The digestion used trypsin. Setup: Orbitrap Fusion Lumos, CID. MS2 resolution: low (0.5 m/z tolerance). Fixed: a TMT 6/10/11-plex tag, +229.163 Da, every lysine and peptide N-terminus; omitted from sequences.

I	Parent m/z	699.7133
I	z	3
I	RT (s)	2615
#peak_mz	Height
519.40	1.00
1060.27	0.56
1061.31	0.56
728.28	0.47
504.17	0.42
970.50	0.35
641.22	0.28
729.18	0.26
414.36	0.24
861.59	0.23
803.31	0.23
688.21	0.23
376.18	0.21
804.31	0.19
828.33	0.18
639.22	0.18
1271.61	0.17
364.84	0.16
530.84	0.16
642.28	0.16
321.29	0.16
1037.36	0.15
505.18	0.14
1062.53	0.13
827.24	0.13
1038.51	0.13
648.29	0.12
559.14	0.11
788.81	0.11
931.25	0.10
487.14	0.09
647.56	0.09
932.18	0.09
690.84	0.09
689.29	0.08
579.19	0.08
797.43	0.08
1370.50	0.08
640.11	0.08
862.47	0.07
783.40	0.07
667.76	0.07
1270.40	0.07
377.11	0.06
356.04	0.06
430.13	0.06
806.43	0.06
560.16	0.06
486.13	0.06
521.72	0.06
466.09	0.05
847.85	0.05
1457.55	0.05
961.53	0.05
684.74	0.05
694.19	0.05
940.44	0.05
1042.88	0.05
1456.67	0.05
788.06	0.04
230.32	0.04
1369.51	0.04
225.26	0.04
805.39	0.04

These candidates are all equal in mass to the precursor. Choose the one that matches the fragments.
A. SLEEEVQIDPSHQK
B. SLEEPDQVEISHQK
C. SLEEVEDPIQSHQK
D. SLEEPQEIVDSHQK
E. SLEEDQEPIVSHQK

E. Per candidate, the matched b and y ions number 14 for A, 15 for B, 13 for C, 14 for D and 23 for E.

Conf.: very high
Fragment matches:
519.40,y7++
1060.27,b7+
728.28,y4+
504.17,y2+
641.22,y3+
729.18,y4+ iso1
414.36,y5++
861.59,b13++
803.31,b5+
688.21,b4+
376.18,y1+
639.22,y9-NH3++ or y9-H2O++
364.84,y4++
530.84,b7++
321.29,y3++
1037.36,y7+
505.18,y2+ iso1
827.24,y5+
1038.51,y7+ iso1
648.29,y9++
559.14,b3+
788.81,b12-NH3++ or b12-H2O++
931.25,b6+
487.14,y2-NH3+
689.29,b4+ iso1
579.19,b8++
797.43,b12++
1270.40,b9+
377.11,y1+ iso1
430.13,b2+
486.13,y2-H2O+
521.72,b7-H2O++
940.44,y6+
1456.67,b11+
1369.51,b10+